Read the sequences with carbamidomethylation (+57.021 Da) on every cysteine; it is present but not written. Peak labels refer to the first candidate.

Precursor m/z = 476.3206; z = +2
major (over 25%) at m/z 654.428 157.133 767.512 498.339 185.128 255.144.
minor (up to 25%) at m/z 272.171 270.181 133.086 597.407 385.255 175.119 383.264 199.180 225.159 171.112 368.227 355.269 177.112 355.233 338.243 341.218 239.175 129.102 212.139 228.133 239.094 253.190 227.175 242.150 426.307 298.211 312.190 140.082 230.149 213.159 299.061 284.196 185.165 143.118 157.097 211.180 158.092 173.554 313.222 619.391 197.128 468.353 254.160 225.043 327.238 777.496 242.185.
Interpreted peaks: 654.43 y6, 157.13 a2, 767.51 y7, 498.34 y4, 185.13 b2, 255.14 y2-NH3, 272.17 y2, 270.18 LGV internal, 597.41 y5, 385.26 y3, 175.12 y1, 383.26 LLGV internal, 199.18 LL-CO internal, 171.11 LG internal, 368.23 y3-NH3, 355.23 b4, 129.10 GV-CO internal, 227.18 LL internal, 298.21 b3, 213.16 VL internal, 284.20 LLG internal, 185.17 VL-CO internal, 143.12 LG-CO internal, 157.10 GV internal, 158.09 y1-NH3, 254.16 y2-H2O, 327.24 a4
Candidate: ALLGVLLPR
Certainty: 99%
Formula: C45H82N12O10
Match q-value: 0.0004
Order not shown by the fragments: A1-L2

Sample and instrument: The sample was digested using trypsin. Instrument used: Orbitrap Fusion.